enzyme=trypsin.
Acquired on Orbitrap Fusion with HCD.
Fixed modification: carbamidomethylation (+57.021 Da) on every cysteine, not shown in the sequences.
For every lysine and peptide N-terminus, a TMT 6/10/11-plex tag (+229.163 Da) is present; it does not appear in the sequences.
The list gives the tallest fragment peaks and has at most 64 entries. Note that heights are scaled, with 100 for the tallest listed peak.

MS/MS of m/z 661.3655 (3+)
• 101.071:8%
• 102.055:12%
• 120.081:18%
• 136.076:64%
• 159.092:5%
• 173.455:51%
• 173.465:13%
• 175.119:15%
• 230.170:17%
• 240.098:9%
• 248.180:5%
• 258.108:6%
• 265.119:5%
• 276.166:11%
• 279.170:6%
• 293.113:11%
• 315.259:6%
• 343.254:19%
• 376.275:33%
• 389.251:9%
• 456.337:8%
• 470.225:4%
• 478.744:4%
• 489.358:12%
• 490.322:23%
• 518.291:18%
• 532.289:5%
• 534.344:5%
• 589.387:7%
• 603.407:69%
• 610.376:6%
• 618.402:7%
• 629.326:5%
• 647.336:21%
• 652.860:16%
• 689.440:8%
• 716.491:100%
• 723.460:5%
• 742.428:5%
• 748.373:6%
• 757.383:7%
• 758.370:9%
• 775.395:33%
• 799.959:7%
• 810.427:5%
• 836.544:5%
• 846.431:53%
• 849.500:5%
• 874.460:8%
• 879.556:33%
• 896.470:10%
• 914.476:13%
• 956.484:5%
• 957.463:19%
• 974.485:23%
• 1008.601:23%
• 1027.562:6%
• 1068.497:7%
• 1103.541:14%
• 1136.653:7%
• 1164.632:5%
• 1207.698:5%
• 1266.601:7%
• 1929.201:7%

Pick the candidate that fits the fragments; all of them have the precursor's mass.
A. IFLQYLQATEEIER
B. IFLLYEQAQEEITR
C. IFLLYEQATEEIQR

Candidate B.

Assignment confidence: confident, 99%
Peak annotations: b4 (716.491), b3 (603.407), imm Y (136.076), y7 (846.431), b5 (879.556), y6 (775.395), b2 (490.322), y8 (974.485), b6 (1008.601), y5 (647.336), y8-NH3 (957.463), b1 (343.254), y4 (518.291), imm F (120.081), cleaved tag (230.170), y1 (175.119), y9 (1103.541), imm E (102.055), internal YE (293.113), y2 (276.166), y6-NH3 (758.370), internal EQ-H2O (240.098), y3 (389.251), imm Q (101.071), y6-H2O (757.383), y10 (1266.601), b7 (1136.653), a1 (315.259), internal EQ (258.108), y5-H2O (629.326), b8 (1207.698), internal YE-CO (265.119), y8-H2O (956.484), y8-H2O^2+ (478.744)